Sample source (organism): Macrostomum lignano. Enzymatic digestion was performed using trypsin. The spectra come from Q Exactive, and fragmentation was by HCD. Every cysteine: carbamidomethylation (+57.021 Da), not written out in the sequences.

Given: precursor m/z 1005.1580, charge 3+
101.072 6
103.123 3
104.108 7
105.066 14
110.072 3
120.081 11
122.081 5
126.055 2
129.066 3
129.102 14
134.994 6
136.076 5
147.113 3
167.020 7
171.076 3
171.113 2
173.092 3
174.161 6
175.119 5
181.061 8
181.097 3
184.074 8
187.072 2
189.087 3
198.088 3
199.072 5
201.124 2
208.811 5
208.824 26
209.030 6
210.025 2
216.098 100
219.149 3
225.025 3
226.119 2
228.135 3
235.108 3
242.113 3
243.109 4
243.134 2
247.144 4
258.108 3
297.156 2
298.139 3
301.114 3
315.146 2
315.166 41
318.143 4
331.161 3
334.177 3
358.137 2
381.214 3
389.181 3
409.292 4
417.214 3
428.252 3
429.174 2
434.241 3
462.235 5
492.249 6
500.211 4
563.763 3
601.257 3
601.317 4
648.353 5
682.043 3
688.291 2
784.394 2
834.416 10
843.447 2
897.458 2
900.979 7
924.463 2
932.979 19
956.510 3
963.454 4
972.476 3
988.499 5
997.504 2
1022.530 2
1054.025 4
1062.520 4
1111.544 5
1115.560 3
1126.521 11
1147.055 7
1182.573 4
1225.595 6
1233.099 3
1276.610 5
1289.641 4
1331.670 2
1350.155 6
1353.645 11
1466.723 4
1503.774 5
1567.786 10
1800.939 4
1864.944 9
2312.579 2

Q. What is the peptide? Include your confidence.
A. {"SQVFSTAADNQPTVTIQVYEGERPM[Oxidation]TK": "99%"}

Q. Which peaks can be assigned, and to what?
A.
| m/z | ion |
|---|---|
| 147.113 | y1 |
| 492.249 | y4 |
| 648.353 | y5 |
| 834.416 | y7 |
| 963.454 | y8 |
| 1126.521 | y9 |
| 563.763 | y9++ |
| 1225.595 | y10 |
| 1353.645 | y11 |
| 1466.723 | y12 |
| 1567.786 | y13 |
| 784.394 | y13++ |
| 1864.944 | y16 |
| 932.979 | y16++ |
| 1054.025 | y18++ |
| 1111.544 | y19++ |
| 1147.055 | y20++ |
| 1182.573 | y21++ |
| 1233.099 | y22++ |
| 1276.610 | y23++ |
| 1350.155 | y24++ |
| 216.098 | b2 |
| 315.166 | b3 |
| 462.235 | b4 |
| 129.102 | y1-H2O |
| 428.252 | y4-CH4SO |
| 1062.520 | y9-CH4SO |
| 1503.774 | y13-CH4SO |
| 900.979 | y16-CH4SO++ |
| 924.463 | y16-NH3++ |
| 988.499 | y17-NH3++ |
| 198.088 | b2-H2O |
| 199.072 | b2-NH3 |
| 297.156 | b3-H2O |
| 298.139 | b3-NH3 |
| 434.241 | a4 |
| 171.076 | internal-ST-H2O |
| 173.092 | internal-TA |
| 187.072 | internal-AD |
| 189.087 | internal-ST |
| 201.124 | internal-TV |
| 219.149 | internal-VF-CO |
| 226.119 | internal-QP |
| 228.135 | internal-QV |
| 235.108 | internal-FS |
| 243.109 | internal-NQ |
| 247.144 | internal-VF |
| 258.108 | internal-AAD |
| 301.114 | internal-ADN |
| 331.161 | internal-STAA |
| 334.177 | internal-VFS |
| 358.137 | internal-DNQ |
| 429.174 | internal-ADNQ |
| 101.072 | imm Q |
| 120.081 | imm F |
| 136.076 | imm Y |

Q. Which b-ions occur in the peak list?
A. b2, b3 and b4.

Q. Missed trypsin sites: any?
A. None present.

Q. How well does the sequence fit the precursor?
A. The calculated m/z comes out at 1005.1572, for an error of +0.8 ppm.

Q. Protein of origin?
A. Ski_Sno domain-containing protein (A0A1I8ISC1), residues 581 to 607; number of other genes with the same peptide: 7.